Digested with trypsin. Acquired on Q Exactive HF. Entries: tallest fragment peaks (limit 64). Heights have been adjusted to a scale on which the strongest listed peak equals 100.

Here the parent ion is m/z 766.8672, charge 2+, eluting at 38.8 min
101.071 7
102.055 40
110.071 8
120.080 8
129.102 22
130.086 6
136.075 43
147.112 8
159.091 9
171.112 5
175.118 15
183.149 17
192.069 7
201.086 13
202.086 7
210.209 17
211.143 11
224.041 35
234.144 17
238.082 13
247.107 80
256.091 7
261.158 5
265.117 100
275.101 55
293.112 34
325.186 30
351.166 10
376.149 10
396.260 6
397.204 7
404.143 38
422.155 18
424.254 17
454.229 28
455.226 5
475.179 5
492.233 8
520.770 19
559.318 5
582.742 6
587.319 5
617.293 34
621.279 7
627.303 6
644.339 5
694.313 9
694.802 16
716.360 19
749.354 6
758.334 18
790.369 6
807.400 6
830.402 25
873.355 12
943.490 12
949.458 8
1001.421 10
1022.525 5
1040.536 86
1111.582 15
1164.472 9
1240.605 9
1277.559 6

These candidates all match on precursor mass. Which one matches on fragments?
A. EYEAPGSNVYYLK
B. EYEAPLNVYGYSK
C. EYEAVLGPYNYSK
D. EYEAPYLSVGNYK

Final answer: B, EYEAPLNVYGYSK. Matched b and y ions stand at 8 for A, 14 for B, 9 for C and 8 for D.

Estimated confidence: 99%
Fragment matches:
- y1, 147.11
- y2, 234.14
- y3, 397.20
- y4, 454.23
- y5, 617.29
- y6, 716.36
- y7, 830.40
- y8, 943.49
- y9, 1040.54
- y9 2+, 520.77
- y10, 1111.58
- y11, 1240.61
- b2, 293.11
- b3, 422.16
- y1-H2O, 129.10
- y1-NH3, 130.09
- y9-H2O, 1022.53
- b2-H2O, 275.10
- b3-H2O, 404.14
- b4-H2O, 475.18
- a1, 102.06
- a2, 265.12
- internal PL-CO, 183.15
- internal EA, 201.09
- internal PL, 211.14
- internal PLN, 325.19
- internal PLNV, 424.25
- internal PLNVY, 587.32
- internal PLNVYG, 644.34
- imm(Y), 136.08